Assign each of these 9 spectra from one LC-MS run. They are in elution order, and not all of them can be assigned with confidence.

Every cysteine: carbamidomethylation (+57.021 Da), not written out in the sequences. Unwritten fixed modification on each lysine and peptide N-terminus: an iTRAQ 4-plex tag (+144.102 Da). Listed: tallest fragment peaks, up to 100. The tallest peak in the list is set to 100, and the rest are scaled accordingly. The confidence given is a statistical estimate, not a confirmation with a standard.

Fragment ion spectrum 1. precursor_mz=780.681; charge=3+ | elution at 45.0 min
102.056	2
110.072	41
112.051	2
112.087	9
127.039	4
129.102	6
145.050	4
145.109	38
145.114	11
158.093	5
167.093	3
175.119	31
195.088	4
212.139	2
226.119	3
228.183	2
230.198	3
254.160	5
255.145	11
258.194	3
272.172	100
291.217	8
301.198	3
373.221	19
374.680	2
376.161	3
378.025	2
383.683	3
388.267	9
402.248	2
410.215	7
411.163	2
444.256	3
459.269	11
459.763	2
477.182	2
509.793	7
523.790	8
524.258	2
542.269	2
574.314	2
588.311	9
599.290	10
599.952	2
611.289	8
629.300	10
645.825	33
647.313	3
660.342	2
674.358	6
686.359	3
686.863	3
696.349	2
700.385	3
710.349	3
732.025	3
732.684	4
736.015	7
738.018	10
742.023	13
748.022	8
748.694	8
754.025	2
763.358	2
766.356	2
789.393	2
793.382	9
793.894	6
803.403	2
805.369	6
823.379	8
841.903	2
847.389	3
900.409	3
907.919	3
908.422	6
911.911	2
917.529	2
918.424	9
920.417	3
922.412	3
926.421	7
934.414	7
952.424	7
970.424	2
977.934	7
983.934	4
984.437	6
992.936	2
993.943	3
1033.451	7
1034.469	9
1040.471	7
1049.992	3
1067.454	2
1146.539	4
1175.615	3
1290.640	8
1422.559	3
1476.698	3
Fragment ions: 175.119 (y1 +R) | 272.172 (y2 +P) | 258.194 (b1 +I) | 373.221 (b2 +D) | 444.256 (b3 +A) | 402.248 (b5^2+ +SK) | 917.529 (b6 +N) | 459.269 (b6^2+) | 523.790 (b7^2+ +E) | 1175.615 (b8 +E) | 588.311 (b8^2+) | 1290.640 (b9 +D) | 645.825 (b9^2+) | 710.349 (b10^2+ +E) | 1476.698 (b11 +G) | 907.919 (b14^2+ +HSN) | 158.093 (y1-NH3) | 254.160 (y2-H2O) | 255.145 (y2-NH3) | 542.269 (y5-H3PO4) | 629.300 (y6-H3PO4) | 766.356 (y7-H3PO4) | 383.683 (y7-H3PO4^2+) | 823.379 (y8-H3PO4) | 952.424 (y9-H3PO4) | 1067.454 (y10-H3PO4) | 992.936 (y17-H3PO4^2+) | 841.903 (b13-H2O^2+) | 1034.469 (b17-H3PO4^2+) | 230.198 (a1) | 748.022 (parent-H3PO4^3+) | 167.093 (internal GH-CO) | 195.088 (internal GH) | 411.163 (internal EGHS) | 102.056 (immonium E) | 110.072 (immonium H) | 112.087 (immonium R-NH3) | 145.109 (cleaved tag) | 908.422 (b14^2+ M+1)
Peptide: IDASKNEEDEGHSNSS(ph)PR (fairly high)
From protein: Heterogeneous nuclear ribonucleoprotein D0 (Hnrnpd, Q60668); Position in protein: 68-85; Precursor neutral mass: 2339.021 Da; Order taken from the database: S4-K5, H12-N14, S15-S16

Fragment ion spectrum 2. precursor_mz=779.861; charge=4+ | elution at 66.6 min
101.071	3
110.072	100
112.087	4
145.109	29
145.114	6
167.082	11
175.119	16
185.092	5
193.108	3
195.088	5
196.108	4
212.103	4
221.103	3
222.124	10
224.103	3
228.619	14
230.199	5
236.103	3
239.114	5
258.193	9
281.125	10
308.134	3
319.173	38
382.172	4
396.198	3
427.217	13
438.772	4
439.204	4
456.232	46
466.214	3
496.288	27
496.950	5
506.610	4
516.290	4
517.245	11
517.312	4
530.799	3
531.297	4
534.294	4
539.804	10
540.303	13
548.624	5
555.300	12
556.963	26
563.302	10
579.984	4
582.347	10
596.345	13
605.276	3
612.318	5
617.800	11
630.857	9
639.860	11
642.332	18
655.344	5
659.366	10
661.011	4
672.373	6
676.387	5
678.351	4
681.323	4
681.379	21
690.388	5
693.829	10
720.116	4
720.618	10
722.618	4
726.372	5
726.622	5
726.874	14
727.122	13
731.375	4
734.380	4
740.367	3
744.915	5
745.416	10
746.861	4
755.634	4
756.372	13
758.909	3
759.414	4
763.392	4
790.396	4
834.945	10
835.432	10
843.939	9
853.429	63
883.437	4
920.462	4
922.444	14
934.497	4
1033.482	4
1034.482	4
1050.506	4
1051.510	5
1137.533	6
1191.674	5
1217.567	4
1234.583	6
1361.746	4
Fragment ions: 175.119 (y1 +R) | 319.173 (y3 +GS) | 456.232 (y4 +H) | 228.619 (y4^2+) | 555.300 (y5 +V) | 642.332 (y6 +S) | 756.372 (y7 +N) | 853.429 (y8 +P) | 427.217 (y8^2+) | 258.193 (b1 +L) | 517.312 (b4 +TSA) | 438.772 (b6^2+ +SK) | 496.288 (b7^2+ +D) | 539.804 (b8^2+ +S) | 1191.674 (b9 +L) | 596.345 (b9^2+) | 639.860 (b10^2+ +S) | 690.388 (b11^2+ +T) | 758.909 (b12^2+ +H) | 439.204 (y4-NH3) | 922.444 (y9-H3PO4) | 1050.506 (y10-H3PO4) | 1137.533 (y11-H3PO4) | 1234.583 (y12-H3PO4) | 617.800 (y12-H3PO4^2+) | 530.799 (b8-H2O^2+) | 630.857 (b10-H2O^2+) | 1361.746 (b11-H2O) | 681.379 (b11-H2O^2+) | 230.199 (a1) | 167.082 (internal PS-H2O) | 185.092 (internal PS) | 195.088 (internal HG) | 212.103 (internal PN) | 221.103 (internal TH-H2O) | 239.114 (internal TH) | 101.071 (immonium Q) | 110.072 (immonium H) | 112.087 (immonium R-NH3) | 145.109 (cleaved tag) | 531.297 (b8-H2O^2+ M+1) | 759.414 (b12^2+ M+1) | 1051.510 (y10-H3PO4 M+1)
Peptide: LTSASKDSLSTHTS(ph)PSQS(ph)PNSVHGSR (medium); LTSASKDSLSTHT(ph)SPSQS(ph)PNSVHGSR (very low); LTSASKDSLS(ph)THTSPSQS(ph)PNSVHGSR (very low); LTSASKDSLST(ph)HTSPSQS(ph)PNSVHGSR (very low)
The site of the modification is ambiguous.
From protein: Rabenosyn-5 (Rbsn, Q80Y56); Position in protein: 201-226; Precursor neutral mass: 3115.415 Da

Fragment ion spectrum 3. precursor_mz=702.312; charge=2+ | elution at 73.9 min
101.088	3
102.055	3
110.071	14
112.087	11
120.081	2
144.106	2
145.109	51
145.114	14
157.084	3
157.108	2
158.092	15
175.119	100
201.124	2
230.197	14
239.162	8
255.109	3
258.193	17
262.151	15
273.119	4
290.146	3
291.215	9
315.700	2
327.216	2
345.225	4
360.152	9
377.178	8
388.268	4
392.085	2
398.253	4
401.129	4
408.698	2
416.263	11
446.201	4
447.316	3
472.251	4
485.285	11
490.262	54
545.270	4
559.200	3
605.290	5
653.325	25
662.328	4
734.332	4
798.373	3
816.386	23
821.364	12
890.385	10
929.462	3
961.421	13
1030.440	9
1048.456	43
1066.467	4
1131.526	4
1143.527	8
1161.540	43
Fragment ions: 175.119 (y1 +R) | 290.146 (y2 +D) | 377.178 (y3 +S) | 490.262 (y4 +I) | 605.290 (y5 +D) | 734.332 (y6 +E) | 821.364 (y7 +S) | 258.193 (b1 +L) | 345.225 (b2 +S) | 416.263 (b3 +A) | 157.108 (y1-H2O) | 158.092 (y1-NH3) | 273.119 (y2-NH3) | 360.152 (y3-NH3) | 472.251 (y4-H2O) | 890.385 (y8-H3PO4) | 961.421 (y9-H3PO4) | 1048.456 (y10-H3PO4) | 327.216 (b2-H2O) | 398.253 (b3-H2O) | 485.285 (b4-H3PO4) | 816.386 (b7-H3PO4) | 929.462 (b8-H3PO4) | 1131.526 (b10-H3PO4) | 230.197 (a1) | 388.268 (a3) | 653.325 (parent-H3PO4^2+) | 201.124 (internal IS) | 102.055 (immonium E) | 112.087 (immonium R-NH3) | 145.109 (cleaved tag)
Peptide: LSAS(ph)SEDISDR (high)
From protein: Mitogen-activated protein kinase kinase kinase 1 (Map3k1, P53349); Position in protein: 912-922; Precursor neutral mass: 1402.609 Da; Order taken from the database: none

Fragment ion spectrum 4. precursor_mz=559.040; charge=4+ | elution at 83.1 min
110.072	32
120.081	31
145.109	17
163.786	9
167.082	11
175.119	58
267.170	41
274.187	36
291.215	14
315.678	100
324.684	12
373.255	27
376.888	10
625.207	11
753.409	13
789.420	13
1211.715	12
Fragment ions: 175.119 (y1 +R) | 274.187 (y2 +V) | 373.255 (y3 +V) | 789.420 (y7) | 753.409 (y12^2+) | 315.678 (b4-H3PO4^2+) | 120.081 (immonium F) | 145.109 (cleaved tag)
Peptide: RPYS(ph)PEKAFSSNQVVR (fairly high)
From protein: Nuclear cap-binding protein subunit 3 (Ncbp3, Q8BZR9); Position in protein: 492-507; Precursor neutral mass: 2232.131 Da; Order taken from the database: R1-S4, P5-F9, S10-Q13

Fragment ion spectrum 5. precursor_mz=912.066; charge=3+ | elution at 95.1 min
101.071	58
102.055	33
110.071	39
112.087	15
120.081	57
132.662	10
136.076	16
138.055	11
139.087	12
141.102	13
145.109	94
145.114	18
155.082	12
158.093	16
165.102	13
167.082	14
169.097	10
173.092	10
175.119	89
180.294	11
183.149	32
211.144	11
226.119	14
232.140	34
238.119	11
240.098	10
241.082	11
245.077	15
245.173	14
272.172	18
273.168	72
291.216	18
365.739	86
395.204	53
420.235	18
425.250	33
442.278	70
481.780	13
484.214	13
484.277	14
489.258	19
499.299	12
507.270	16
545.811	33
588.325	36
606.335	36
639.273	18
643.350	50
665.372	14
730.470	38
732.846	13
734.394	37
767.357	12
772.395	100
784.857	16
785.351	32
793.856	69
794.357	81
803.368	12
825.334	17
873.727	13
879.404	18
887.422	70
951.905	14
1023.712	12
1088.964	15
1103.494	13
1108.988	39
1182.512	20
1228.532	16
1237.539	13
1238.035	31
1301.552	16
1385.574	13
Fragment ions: 175.119 (y1 +R) | 232.140 (y2 +G) | 395.204 (y3 +Y) | 639.273 (y5 +ED) | 825.334 (y7 +AD) | 730.470 (b4) | 365.739 (b4^2+) | 158.093 (y1-NH3) | 481.780 (b6-H3PO4^2+) | 545.811 (b7-H3PO4^2+) | 879.404 (parent-H3PO4^3+) | 101.071 (immonium Q) | 102.055 (immonium E) | 112.087 (immonium R-NH3) | 120.081 (immonium F) | 136.076 (immonium Y) | 145.109 (cleaved tag)
Peptide: KVVDYS(ph)QFQESDDADEDYGR (fairly high)
From protein: Nuclear ubiquitous casein and cyclin-dependent kinase substrate 1 (Nucks1, Q80XU3); Position in protein: 9-28; Precursor neutral mass: 2733.176 Da; Order taken from the database: K1-D4, Y5-D13, A14-D15, E16-D17
Probable co-eluting peptide: QFSVQAEDERES(ph)TDDESNPLGR [z=3] - 420.235 (b2) | 442.278 (y4) | 507.270 (b3) | 606.335 (b4) | 643.350 (y6) | 734.394 (b5) | 772.395 (y7) | 887.422 (y8) | 1103.494 (y10)

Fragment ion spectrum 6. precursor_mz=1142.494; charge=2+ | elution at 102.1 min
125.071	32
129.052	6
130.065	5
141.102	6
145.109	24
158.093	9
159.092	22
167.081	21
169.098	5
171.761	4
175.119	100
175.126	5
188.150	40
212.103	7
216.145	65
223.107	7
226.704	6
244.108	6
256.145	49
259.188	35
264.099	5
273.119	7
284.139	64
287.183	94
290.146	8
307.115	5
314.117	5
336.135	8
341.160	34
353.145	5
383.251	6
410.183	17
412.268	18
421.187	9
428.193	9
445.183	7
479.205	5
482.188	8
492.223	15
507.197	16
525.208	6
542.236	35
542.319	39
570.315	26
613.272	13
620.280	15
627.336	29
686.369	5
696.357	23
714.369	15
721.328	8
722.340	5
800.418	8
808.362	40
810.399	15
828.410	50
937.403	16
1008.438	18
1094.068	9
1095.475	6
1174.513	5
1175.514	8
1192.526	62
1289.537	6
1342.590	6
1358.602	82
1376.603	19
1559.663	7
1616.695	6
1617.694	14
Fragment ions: 175.119 (y1 +R) | 290.146 (y2 +D) | 421.187 (y3 +M) | 492.223 (y4 +A) | 620.280 (y5 +Q) | 721.328 (y6 +T) | 808.362 (y7 +S) | 937.403 (y8 +E) | 1008.438 (y9 +A) | 1095.475 (y10 +S) | 1192.526 (y11 +P) | 216.145 (b1 +A) | 287.183 (b2 +A) | 570.315 (b4 +PW) | 627.336 (b5 +G) | 714.369 (b6 +S) | 828.410 (b7 +N) | 158.093 (y1-NH3) | 273.119 (y2-NH3) | 1174.513 (y11-H2O) | 1358.602 (y13-H3PO4) | 1559.663 (y15-H3PO4) | 1616.695 (y16-H3PO4) | 696.357 (b6-H2O) | 810.399 (b7-H2O) | 188.150 (a1) | 259.188 (a2) | 542.319 (a4) | 686.369 (a6) | 800.418 (a7) | 141.102 (internal AP-CO) | 169.098 (internal AP) | 212.103 (internal NP) | 244.108 (internal WG) | 256.145 (internal PW-CO) | 284.139 (internal PW) | 341.160 (internal PWG) | 428.193 (internal PWGS) | 445.183 (internal WGSN) | 542.236 (internal PWGSN) | 159.092 (immonium W) | 145.109 (cleaved tag)
Peptide: AAPWGSNPS(ph)PSAESTQAMDR (high)
From protein: Dedicator of cytokinesis protein 7 (Dock7, Q8R1A4); Position in protein: 937-956; Precursor neutral mass: 2282.973 Da; Order taken from the database: P3-W4, P8-S9

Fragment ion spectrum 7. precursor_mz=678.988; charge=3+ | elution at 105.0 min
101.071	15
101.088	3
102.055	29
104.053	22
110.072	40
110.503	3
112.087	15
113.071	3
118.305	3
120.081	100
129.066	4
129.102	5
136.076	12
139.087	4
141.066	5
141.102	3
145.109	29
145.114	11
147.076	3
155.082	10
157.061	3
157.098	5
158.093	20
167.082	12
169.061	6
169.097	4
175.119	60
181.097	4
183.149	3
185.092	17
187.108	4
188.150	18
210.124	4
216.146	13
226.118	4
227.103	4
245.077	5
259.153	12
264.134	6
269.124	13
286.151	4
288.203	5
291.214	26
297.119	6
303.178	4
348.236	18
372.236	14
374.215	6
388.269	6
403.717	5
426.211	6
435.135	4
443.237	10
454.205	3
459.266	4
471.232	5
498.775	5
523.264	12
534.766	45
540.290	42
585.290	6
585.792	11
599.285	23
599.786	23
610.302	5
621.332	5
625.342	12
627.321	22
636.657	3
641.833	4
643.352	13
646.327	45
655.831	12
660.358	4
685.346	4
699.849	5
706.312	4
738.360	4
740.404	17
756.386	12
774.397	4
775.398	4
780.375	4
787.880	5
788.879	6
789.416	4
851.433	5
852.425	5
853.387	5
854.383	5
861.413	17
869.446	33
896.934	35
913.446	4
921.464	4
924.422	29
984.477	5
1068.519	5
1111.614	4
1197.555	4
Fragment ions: 175.119 (y1 +R) | 303.178 (y2 +Q) | 374.215 (y3 +A) | 216.146 (b1 +A) | 403.717 (b6^2+) | 1068.519 (b8 +FD) | 534.766 (b8^2+) | 1197.555 (b9 +E) | 599.285 (b9^2+) | 655.831 (b10^2+ +L) | 158.093 (y1-NH3) | 286.151 (y2-NH3) | 443.237 (y4-H3PO4) | 540.290 (y5-H3PO4) | 627.321 (y6-H3PO4) | 740.404 (y7-H3PO4) | 869.446 (y8-H3PO4) | 984.477 (y9-H3PO4) | 787.880 (y14-H3PO4^2+) | 861.413 (y15-H3PO4^2+) | 660.358 (b5-NH3) | 188.150 (a1) | 646.327 (parent-H3PO4^3+) | 157.098 (internal SP-CO) | 167.082 (internal SP-H2O) | 185.092 (internal SP) | 245.077 (internal DE) | 101.071 (immonium Q) | 102.055 (immonium E) | 112.087 (immonium R-NH3) | 120.081 (immonium F) | 145.109 (cleaved tag) | 599.786 (b9^2+ M+1)
Peptide: AFTGREFDELSPS(ph)AQR (fairly high)
From protein: Sarcoplasmic/endoplasmic reticulum calcium ATPase 2 (Atp2a2, O55143); Position in protein: 651-666; Precursor neutral mass: 2033.942 Da; Order taken from the database: F2-E6, F7-D8, S11-S13

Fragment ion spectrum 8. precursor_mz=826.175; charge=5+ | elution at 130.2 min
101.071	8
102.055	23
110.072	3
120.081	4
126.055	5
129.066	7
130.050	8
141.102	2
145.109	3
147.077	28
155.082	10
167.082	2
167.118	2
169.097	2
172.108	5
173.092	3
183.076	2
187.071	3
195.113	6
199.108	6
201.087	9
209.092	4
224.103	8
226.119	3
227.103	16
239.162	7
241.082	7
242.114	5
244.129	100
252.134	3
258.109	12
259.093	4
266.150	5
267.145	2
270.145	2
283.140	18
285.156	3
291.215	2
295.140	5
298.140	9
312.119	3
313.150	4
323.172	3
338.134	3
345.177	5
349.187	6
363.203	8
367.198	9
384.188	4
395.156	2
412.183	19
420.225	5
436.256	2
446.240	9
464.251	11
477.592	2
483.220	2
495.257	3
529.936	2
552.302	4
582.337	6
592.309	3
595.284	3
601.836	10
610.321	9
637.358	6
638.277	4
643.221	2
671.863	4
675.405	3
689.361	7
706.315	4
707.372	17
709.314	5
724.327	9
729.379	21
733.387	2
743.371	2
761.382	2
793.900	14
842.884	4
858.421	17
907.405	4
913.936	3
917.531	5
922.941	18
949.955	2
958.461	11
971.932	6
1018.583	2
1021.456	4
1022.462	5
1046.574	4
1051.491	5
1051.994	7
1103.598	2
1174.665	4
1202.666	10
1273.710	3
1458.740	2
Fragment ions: 147.077 (y1 +Q) | 244.129 (y2 +P) | 345.177 (y3 +T) | 610.321 (y6 +PPA) | 707.372 (y7 +P) | 675.405 (b4) | 917.531 (b6 +LE) | 1046.574 (b7 +E) | 1103.598 (b8 +G) | 552.302 (b8^2+) | 1202.666 (b9 +V) | 601.836 (b9^2+) | 1273.710 (b10 +A) | 637.358 (b10^2+) | 842.884 (b13^2+ +S(ph)DE) | 907.405 (b14^2+ +E) | 971.932 (b15^2+ +E) | 129.066 (y1-H2O) | 130.050 (y1-NH3) | 226.119 (y2-H2O) | 227.103 (y2-NH3) | 495.257 (y5-H2O) | 592.309 (y6-H2O) | 689.361 (y7-H2O) | 761.382 (y8-NH3) | 671.863 (b11-H3PO4^2+) | 729.379 (b12-H3PO4^2+) | 793.900 (b13-H3PO4^2+) | 858.421 (b14-H3PO4^2+) | 922.941 (b15-H3PO4^2+) | 958.461 (b16-H3PO4^2+) | 1051.491 (b18-H3PO4^2+) | 1018.583 (a7) | 1174.665 (a9) | 141.102 (internal AP-CO) | 155.082 (internal PG) | 167.118 (internal PP-CO) | 169.097 (internal AP) | 173.092 (internal AT) | 183.076 (internal EA-H2O) | 187.071 (internal EG) | 195.113 (internal PP) | 199.108 (internal TP) | 201.087 (internal EA) | 224.103 (internal PGS-H2O) | 241.082 (internal EE-H2O) | 242.114 (internal PGS) | 252.134 (internal PAT-H2O) | 258.109 (internal QE) | 259.093 (internal EE) | 266.150 (internal APP) | 270.145 (internal PAT) | 283.140 (internal PGQ) | 298.140 (internal AEP) | 313.150 (internal PGSA) | 363.203 (internal APPP) | 367.198 (internal PPAT) | 412.183 (internal PGQE) | 464.251 (internal PPPAT) | 638.277 (internal PGQEPE) | 101.071 (immonium Q) | 102.055 (immonium E) | 120.081 (immonium F) | 145.109 (cleaved tag) | 1051.994 (b18-H3PO4^2+ M+1)
Peptide: QVFRLEEGVAS(ph)DEEEAEGAEPGSAPGQEPEAPPPATPQ (fairly high)
From protein: Myosin-14 (Myh14, Q6URW6); Position in protein: 1963-2000; Precursor neutral mass: 4125.839 Da; Order taken from the database: Q1-R4, L5-E6, S11-E13, A16-A31, P33-A35

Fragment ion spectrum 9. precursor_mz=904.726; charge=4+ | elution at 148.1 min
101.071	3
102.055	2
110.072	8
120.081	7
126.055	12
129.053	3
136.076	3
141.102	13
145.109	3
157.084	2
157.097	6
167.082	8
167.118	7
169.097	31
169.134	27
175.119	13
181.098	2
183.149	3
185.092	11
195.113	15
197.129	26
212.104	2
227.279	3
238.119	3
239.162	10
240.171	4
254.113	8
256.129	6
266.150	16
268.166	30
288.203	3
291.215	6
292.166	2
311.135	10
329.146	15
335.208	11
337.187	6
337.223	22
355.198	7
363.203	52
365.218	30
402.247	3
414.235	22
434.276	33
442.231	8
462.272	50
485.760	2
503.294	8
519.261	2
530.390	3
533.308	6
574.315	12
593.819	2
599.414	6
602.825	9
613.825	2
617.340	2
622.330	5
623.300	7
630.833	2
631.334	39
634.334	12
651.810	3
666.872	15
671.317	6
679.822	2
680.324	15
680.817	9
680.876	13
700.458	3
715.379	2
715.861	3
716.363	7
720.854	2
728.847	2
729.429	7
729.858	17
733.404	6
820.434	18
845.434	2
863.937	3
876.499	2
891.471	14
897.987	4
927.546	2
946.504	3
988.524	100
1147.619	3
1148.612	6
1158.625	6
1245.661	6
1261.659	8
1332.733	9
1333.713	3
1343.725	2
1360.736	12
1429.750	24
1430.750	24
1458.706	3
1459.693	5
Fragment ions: 175.119 (y1 +R) | 288.203 (y2 +I) | 402.247 (y3 +N) | 503.294 (y4 +T) | 634.334 (y5 +M) | 733.404 (y6 +V) | 820.434 (y7 +S) | 891.471 (y8 +A) | 988.524 (y9 +P) | 1158.625 (y11 +GL) | 1245.661 (y12 +S) | 1429.750 (y14 +PS) | 715.379 (y14^2+) | 530.390 (b2 +KL) | 623.300 (b9^2+) | 651.810 (b10^2+ +G) | 680.324 (b11^2+ +G) | 1458.706 (b12 +V) | 729.858 (b12^2+) | 485.760 (y9-H2O^2+) | 599.414 (b3-H3PO4) | 700.458 (b4-H3PO4) | 1147.619 (b9-H3PO4) | 574.315 (b9-H3PO4^2+) | 602.825 (b10-H3PO4^2+) | 1261.659 (b11-H3PO4) | 631.334 (b11-H3PO4^2+) | 671.317 (b11-H2O^2+) | 1360.736 (b12-H3PO4) | 680.876 (b12-H3PO4^2+) | 720.854 (b12-H2O^2+) | 238.119 (internal PAS-H2O) | 256.129 (internal PAS) | 266.150 (internal APP) | 268.166 (internal PVA) | 292.166 (internal PPP) | 329.146 (internal DGGV) | 355.198 (internal AVPS) | 363.203 (internal APPP) | 365.218 (internal PVAP) | 442.231 (internal PSSGL) | 462.272 (internal PVAPP) | 145.109 (cleaved tag) | 1430.750 (y14 M+1)
Peptide: KLS(ph)TTGSSDGGVPVAPPPAVPSSGLPASVMTNIR (low); KLSTTGS(ph)SDGGVPVAPPPAVPSSGLPASVMTNIR (very low); KLST(ph)TGSSDGGVPVAPPPAVPSSGLPASVMTNIR (very low); KLSTT(ph)GSSDGGVPVAPPPAVPSSGLPASVMTNIR (very low)
The site of the modification is ambiguous.
From protein: TSC22 domain family protein 1 (Tsc22d1, P62500); Position in protein: 261-294; Precursor neutral mass: 3614.875 Da

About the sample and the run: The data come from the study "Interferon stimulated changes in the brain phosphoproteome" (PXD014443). The material is from Mus musculus. Recorded for this sample: material: primary astrocytes; extract: singly phosphorylated peptides; fraction: 2. Protease for the digest: trypsin. Run on Q Exactive.